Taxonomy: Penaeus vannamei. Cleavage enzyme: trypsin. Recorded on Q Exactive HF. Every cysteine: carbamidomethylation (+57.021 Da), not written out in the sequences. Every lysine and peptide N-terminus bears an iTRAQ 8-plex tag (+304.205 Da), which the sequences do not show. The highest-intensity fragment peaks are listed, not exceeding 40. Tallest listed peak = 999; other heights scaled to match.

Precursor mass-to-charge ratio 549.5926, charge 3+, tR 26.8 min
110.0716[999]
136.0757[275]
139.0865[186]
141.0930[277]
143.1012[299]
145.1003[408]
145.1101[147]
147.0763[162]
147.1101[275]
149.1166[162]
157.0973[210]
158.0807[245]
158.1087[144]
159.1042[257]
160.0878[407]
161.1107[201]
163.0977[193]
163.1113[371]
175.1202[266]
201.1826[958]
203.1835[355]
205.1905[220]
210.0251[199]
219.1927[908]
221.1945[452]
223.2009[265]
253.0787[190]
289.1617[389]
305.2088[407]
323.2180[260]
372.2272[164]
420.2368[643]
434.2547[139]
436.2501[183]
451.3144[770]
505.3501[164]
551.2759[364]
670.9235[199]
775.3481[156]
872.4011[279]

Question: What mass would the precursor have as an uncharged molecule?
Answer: The expression (m/z − 1.00728) × 3 evaluates to 1645.756 Da.

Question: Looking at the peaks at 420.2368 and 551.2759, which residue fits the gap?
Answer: It works out to 131.0391, which fits methionine (M) (residue mass 131.0405).

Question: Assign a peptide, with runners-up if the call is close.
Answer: DMHSPWQGDNR
Confidence in the match: high

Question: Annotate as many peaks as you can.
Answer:
110.0716,H immonium
420.2368,b1
289.1617,y2
551.2759,b2
872.4011,y7
175.1202,y1
775.3481,y6